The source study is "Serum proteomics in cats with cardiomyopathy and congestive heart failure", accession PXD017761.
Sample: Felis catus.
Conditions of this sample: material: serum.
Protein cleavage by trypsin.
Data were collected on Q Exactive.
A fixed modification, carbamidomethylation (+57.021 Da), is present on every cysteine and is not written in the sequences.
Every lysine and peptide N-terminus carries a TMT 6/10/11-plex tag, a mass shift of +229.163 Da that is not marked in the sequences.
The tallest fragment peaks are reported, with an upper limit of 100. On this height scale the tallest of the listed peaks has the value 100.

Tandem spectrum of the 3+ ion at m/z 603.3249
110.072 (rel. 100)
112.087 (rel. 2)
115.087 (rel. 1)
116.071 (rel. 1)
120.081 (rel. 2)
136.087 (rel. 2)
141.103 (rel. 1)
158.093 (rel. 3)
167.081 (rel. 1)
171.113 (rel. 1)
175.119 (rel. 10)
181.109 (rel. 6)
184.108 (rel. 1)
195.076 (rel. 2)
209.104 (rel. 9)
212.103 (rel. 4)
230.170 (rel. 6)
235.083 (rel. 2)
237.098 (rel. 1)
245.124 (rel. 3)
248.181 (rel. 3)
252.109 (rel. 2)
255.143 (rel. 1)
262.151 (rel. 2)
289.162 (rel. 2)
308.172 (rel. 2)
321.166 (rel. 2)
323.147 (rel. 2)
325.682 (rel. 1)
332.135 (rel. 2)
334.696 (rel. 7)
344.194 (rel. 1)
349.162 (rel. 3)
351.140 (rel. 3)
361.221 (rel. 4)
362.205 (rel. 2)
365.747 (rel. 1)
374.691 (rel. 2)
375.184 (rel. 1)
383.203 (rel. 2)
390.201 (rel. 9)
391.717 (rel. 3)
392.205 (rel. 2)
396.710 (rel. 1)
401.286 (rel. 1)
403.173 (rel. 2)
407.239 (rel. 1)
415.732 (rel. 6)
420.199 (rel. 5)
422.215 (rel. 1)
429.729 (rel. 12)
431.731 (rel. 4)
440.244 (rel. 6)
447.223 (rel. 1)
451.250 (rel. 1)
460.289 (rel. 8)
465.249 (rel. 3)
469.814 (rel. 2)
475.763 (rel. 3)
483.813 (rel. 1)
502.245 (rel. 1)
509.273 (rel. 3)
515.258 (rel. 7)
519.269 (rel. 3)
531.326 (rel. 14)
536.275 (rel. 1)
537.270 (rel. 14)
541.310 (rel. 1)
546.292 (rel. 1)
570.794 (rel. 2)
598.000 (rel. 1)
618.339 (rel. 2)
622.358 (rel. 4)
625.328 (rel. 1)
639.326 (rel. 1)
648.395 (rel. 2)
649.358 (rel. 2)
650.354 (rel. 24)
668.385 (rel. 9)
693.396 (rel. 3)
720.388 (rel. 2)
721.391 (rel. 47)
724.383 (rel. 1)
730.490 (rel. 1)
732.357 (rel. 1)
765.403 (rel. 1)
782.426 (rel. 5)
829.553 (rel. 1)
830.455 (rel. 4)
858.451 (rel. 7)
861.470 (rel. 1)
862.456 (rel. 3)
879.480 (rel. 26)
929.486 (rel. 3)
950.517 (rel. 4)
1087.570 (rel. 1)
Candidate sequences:
- CFLAHAPNHAVVSR - 0.99
PTMs: only the fixed ones
Molecular formula: C77[13C]4H127N24[15N]O20S
Monoisotopic mass: 1806.9514 Da
Error: +0.8 ppm
Matched intensity: 85%
Backbone bonds with an ion: 13 of 13
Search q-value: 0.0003
Source protein: Serotransferrin (TF, A0ABI7XZV6)
Residues: 606-619
Neutral mass: 1806.953 Da
Annotation: 175.119 = y1, 262.151 = y2, 361.221 = y3, 460.289 = y4, 531.326 = y5, 668.385 = y6, 334.696 = y6++, 782.426 = y7, 391.717 = y7++, 879.480 = y8, 440.244 = y8++, 950.517 = y9, 475.763 = y9++, 1087.570 = y10, 390.201 = b1, 537.270 = b2, 650.354 = b3, 721.391 = b4, 858.451 = b5, 429.729 = b5++, 929.486 = b6, 465.249 = b6++, 570.794 = b8++, 639.326 = b9++, 724.383 = b11++, 158.093 = y1-NH3, 245.124 = y2-NH3, 344.194 = y3-NH3, 765.403 = y7-NH3, 383.203 = y7-NH3++, 861.470 = y8-H2O, 862.456 = y8-NH3, 431.731 = y8-NH3++, 362.205 = a1, 509.273 = a2, 622.358 = a3, 693.396 = a4, 830.455 = a5, 171.113 = internal-AV, 181.109 = internal-AH-CO, 184.108 = internal-PN-CO, 209.104 = internal-AH, 212.103 = internal-PN, 252.109 = internal-NH, 308.172 = internal-HAV, 323.147 = internal-NHA, 349.162 = internal-PNH, 407.239 = internal-HAVV, 420.199 = internal-HAPN, 422.215 = internal-NHAV, 519.269 = internal-PNHAV, 618.339 = internal-PNHAVV, 110.072 = imm(H), 112.087 = imm(R-NH3), 120.081 = imm(F), 230.170 = intact tag